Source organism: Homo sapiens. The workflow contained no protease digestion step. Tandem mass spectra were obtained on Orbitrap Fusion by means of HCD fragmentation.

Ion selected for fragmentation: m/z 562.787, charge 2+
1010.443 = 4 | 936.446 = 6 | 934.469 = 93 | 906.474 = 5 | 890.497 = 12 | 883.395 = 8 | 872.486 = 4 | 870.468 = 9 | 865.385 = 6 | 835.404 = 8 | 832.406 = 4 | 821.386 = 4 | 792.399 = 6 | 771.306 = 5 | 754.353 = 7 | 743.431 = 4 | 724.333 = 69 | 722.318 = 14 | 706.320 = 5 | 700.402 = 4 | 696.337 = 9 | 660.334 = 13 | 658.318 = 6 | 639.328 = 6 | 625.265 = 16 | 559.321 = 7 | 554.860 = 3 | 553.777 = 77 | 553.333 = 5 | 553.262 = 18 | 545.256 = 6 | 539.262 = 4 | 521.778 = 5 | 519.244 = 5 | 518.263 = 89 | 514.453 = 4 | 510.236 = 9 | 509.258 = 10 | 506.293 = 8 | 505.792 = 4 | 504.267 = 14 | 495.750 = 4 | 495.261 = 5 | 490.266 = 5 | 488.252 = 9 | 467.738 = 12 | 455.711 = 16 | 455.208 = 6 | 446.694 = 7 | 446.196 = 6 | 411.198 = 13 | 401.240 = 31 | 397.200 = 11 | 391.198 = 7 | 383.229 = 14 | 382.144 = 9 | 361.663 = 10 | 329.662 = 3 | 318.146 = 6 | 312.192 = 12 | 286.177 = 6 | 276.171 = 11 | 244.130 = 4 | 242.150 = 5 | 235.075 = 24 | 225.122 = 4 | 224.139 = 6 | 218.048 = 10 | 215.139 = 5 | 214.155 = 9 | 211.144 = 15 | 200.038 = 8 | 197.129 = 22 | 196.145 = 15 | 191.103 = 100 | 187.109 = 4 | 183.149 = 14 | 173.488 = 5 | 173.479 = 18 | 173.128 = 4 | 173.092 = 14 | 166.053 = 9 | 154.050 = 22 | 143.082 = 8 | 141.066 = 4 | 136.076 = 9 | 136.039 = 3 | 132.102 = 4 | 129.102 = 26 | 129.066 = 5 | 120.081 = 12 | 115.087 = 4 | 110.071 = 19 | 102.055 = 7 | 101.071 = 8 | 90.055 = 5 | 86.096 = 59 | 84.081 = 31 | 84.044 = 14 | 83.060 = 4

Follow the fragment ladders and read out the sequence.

The neutral mass calculated from the precursor m/z 562.787 and charge 2+ is 1123.559 Da.

In the y series, reading runs from the C-terminus and begins at water plus a proton (19.018):
y1 90.055: +71.037 = A
y2 191.103: +101.048 = T
y4 401.240: +210.137 = possibly L/I + P
y? 743.431: +342.191 = possibly R + W
y? 890.497: +147.066 = F
The last y ion falls 234.07 short of MH+, which corresponds to possibly M(+15.99) + S

We read the b series from the N-terminus, starting from a proton (1.007):
b2 235.075: +234.068 = possibly C + M, or M(+15.99) + S
b3 382.144: +147.069 = F
b4 510.236: +128.092 = K
b5 625.265: +115.029 = D
b6 724.333: +99.068 = V
b7 821.386: +97.053 = P
b8 934.469: +113.083 = L/I
What remains between the final b ion and the whole peptide (MH+, less water)? 172.09 = possibly A + T

Reading, N- to C-terminus: [234.068]FKDVPLTA (unresolved stretches are given as masses). Mass does not tell L from I, so L stands for either.

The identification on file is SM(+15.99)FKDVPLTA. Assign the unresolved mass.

SM(+15.99) weighs 234.067, for the gap of 234.068.
Calculated mass 1123.558 Da; observed 1123.559 Da.

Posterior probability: 0.99
Labelled peaks:
y2	191.103
b8	934.469
b9++	518.263
prec-H2O++	553.777
b6	724.333
Imm-L/I	86.096
Imm-K-NH3	84.081
y4	401.240
b2	235.075
internal VP	197.129
b5	625.265
internal PL	211.144
internal PL-CO	183.149
y4-H2O	383.229
y2-H2O	173.092
b7++	411.198
b6-CH4SO	660.334
internal PLT	312.192
y8	890.497
b8++	467.738
Imm-F	120.081
internal FK	276.171
b9-H2O++	509.258
b3	382.144
b8-CH4SO	870.468
a6	696.337
b4	510.236
internal FKD	391.198
b3-CH4SO	318.146
y3-H2O	286.177
internal LT	215.139
a8	906.474
y1	90.055
internal FKDV	490.266
b6-H2O	706.320
y7	743.431
y8-H2O	872.486
b7	821.386
internal KD	244.130